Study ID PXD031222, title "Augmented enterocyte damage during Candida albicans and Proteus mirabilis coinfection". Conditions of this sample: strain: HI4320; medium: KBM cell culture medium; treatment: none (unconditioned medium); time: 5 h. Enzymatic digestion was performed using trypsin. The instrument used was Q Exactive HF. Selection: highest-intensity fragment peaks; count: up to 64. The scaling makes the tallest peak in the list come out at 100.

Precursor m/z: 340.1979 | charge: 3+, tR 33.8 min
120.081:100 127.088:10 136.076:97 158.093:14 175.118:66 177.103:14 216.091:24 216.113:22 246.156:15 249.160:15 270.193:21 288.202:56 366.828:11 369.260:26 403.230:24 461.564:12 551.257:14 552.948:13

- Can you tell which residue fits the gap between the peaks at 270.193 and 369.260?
  It works out to 99.067, which fits valine (V) (residue mass 99.068).

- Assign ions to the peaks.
  y(1) 175.118; y(5) 551.257; b(2) 270.193; b(3) 369.260; y(1)-NH3 158.093; b(2)-NH3^2 127.088; imm. F 120.081

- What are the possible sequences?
  RLVVGGFDR
Estimated confidence: 0.99

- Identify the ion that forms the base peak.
  Ion: imm. F. m/z: 120.081. Corresponds to the immonium ion of phenylalanine.

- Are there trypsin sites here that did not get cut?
  The number of missed sites is 1: after R1.

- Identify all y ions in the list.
  y1 and y5.